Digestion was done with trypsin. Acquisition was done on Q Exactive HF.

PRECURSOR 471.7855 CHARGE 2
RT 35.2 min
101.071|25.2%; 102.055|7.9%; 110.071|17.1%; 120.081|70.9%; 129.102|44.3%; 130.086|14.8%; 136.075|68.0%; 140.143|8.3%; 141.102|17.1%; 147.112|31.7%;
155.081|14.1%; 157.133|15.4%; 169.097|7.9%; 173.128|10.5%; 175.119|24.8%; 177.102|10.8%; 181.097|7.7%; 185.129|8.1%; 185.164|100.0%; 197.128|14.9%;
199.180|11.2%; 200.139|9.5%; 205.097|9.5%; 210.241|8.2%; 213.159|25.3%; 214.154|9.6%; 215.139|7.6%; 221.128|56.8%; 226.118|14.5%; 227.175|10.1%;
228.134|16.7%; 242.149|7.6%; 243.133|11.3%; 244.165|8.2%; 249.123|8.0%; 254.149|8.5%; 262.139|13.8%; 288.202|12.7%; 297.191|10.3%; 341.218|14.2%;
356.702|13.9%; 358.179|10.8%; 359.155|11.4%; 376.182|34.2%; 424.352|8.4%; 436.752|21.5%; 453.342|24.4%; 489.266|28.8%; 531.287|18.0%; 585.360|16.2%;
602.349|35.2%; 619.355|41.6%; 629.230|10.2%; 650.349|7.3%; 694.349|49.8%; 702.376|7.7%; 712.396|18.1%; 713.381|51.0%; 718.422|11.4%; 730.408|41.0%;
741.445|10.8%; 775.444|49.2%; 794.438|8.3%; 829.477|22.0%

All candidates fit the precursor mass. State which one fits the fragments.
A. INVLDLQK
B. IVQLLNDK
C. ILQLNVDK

Best fit: B
Matched fragment ions of the b and y series: 3 for A, 9 for B and 4 for C.

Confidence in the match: 99%
Peak assignments: 101.071 imm(Q) | 129.102 y1-H2O | 130.086 y1-NH3 | 147.112 y1 | 185.164 a2 | 213.159 b2 | 262.139 y2 | 341.218 b3 | 356.702 y6-H2O^2 | 359.155 y3-NH3 | 376.182 y3 | 489.266 y4 | 602.349 y5 | 712.396 y6-H2O | 713.381 y6-NH3 | 730.408 y6 | 829.477 y7